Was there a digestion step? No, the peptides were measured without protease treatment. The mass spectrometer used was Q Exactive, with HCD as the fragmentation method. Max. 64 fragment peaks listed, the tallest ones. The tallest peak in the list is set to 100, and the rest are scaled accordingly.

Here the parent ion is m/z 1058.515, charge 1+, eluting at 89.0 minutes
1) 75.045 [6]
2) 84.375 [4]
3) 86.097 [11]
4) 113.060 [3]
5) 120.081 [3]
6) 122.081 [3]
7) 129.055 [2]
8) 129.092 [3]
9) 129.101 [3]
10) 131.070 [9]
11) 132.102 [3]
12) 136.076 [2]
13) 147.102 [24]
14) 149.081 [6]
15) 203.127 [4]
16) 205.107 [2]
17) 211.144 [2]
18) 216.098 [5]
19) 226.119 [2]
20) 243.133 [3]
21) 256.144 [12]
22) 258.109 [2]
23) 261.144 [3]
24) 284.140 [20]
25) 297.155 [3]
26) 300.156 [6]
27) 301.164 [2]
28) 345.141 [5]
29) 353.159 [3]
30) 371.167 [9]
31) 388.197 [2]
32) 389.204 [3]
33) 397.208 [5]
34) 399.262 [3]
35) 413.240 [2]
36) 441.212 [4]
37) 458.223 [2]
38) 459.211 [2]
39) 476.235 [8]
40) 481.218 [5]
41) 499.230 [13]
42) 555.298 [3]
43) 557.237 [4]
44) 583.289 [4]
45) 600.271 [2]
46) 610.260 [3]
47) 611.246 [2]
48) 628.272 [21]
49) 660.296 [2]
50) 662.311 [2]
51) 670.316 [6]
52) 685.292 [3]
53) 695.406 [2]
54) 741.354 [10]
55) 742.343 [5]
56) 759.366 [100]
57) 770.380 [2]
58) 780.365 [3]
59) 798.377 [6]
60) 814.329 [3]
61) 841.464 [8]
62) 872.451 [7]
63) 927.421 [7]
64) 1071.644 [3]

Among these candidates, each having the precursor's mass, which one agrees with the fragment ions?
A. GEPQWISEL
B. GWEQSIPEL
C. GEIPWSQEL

Choose C, GEIPWSQEL. b and y ion matches: 5 for A, 4 for B and 13 for C.

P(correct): 0.99
Marked peaks: 132.102 (y1); 261.144 (y2); 389.204 (y3); 476.235 (y4); 662.311 (y5); 759.366 (y6); 872.451 (y7); 300.156 (b3); 397.208 (b4); 583.289 (b5); 670.316 (b6); 798.377 (b7); 927.421 (b8); 243.133 (y2-H2O); 458.223 (y4-H2O); 459.211 (y4-NH3); 741.354 (y6-H2O); 742.343 (y6-NH3); 780.365 (b7-H2O); 770.380 (a7); 211.144 (int(IP)); 216.098 (int(SQ)); 256.144 (int(PW-CO)); 258.109 (int(QE)); 284.140 (int(PW)); 345.141 (int(SQE)); 499.230 (int(PWSQ)); 628.272 (int(PWSQE)); 86.097 (L/I immonium)